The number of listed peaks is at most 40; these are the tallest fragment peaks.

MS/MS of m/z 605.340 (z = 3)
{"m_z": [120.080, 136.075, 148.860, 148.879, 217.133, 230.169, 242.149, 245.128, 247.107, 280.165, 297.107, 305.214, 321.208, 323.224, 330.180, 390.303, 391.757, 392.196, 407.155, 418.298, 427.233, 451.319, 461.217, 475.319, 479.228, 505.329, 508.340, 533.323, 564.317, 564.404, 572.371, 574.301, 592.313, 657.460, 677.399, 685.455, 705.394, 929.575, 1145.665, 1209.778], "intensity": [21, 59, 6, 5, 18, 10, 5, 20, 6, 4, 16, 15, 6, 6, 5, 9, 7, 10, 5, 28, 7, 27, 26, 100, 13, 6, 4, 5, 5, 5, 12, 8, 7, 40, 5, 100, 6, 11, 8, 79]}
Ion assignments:
mz,ion
297.107,y2 +YD
418.298,b1 +(tmtpro)-L
475.319,b2 +G
572.371,b3 +P
685.455,b4 +I
929.575,b6 +PF
407.155,y3-H2O
1145.665,b8-H2O
390.303,a1
657.460,a4
217.133,int(PF-CO)
242.149,int(LQ)
245.128,int(PF)
392.196,int(PFF)
479.228,int(PFFS)
592.313,int(PFFSL)
705.394,int(PFFSLL)
120.080,immonium F
136.075,immonium Y
305.214,intact tag
Possible sequences:
- (tmtpro)-LGPIPFFSLLQYD (confidence 99%)
Theoretical neutral mass: 1812.9987 Da | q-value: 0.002 | From protein: Adenine phosphoribosyltransferase (Aprt, P08030) | Protein's organism: Mus musculus | Observed mass: 1812.998 Da | Residues whose order the peaks leave open: P5-F6, F7-Q11, Y12-D13

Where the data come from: The sample originates from Mus musculus. Recorded for this sample: material: chondrocytes; extract: total protein (unenriched); fraction: 04. The digestion used trypsin. Source instrument: Orbitrap Fusion Lumos.